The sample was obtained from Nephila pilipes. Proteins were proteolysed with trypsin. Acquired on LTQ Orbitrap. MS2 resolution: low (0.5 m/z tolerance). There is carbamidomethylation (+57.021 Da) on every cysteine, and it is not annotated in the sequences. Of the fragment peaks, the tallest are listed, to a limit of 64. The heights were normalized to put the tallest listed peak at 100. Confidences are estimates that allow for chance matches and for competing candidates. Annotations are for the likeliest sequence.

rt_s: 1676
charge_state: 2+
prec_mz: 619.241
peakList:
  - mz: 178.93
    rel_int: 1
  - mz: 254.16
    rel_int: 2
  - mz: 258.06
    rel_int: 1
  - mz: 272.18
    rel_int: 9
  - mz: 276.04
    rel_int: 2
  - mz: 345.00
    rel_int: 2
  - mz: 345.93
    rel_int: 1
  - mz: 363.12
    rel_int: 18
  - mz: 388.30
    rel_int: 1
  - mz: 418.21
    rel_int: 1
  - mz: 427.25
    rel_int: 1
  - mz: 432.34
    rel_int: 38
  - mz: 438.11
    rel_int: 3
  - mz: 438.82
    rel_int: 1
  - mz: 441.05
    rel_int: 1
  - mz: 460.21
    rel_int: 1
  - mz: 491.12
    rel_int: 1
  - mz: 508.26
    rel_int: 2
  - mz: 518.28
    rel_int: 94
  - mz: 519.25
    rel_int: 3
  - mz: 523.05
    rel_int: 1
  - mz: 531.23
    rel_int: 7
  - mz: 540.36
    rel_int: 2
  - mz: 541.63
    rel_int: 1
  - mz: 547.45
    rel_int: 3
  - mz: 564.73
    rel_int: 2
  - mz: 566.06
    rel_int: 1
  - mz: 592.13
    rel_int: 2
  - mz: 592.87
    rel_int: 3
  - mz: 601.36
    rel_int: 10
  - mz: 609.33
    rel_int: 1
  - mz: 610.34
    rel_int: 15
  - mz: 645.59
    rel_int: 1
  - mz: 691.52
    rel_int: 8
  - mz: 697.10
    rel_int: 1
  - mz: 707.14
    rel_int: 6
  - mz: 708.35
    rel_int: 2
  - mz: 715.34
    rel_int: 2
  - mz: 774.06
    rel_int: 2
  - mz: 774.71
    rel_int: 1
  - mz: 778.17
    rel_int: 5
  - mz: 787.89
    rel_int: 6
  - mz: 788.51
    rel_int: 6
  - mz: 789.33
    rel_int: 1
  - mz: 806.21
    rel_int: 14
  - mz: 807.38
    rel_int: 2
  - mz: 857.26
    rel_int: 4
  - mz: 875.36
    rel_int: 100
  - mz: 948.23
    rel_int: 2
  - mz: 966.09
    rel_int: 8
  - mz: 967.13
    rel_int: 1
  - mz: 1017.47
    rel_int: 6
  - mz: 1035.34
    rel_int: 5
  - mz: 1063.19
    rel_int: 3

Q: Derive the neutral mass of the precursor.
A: The neutral mass is 1236.467 Da, from (m/z − 1.00728) × 2.

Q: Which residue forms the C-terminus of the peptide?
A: R, that is, arginine.

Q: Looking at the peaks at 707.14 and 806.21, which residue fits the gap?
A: It works out to 99.07, which fits valine (V) (residue mass 99.07).

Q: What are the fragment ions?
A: 272.18 = y2; 432.34 = y3; 531.23 = y4; 875.36 = y7; 438.11 = y7 2+; 518.28 = y8 2+; 363.12 = b3; 707.14 = b6; 806.21 = b7; 966.09 = b8; 1063.19 = b9; 254.16 = y2-H2O; 857.26 = y7-H2O; 1017.47 = y8-H2O; 948.23 = b8-H2O; 610.34 = prec-H2O 2+; 807.38 = b7 isotope; 967.13 = b8 isotope

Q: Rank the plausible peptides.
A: SDCPSCVCPR
Estimated probability: 99%

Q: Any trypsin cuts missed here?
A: The peptide contains none.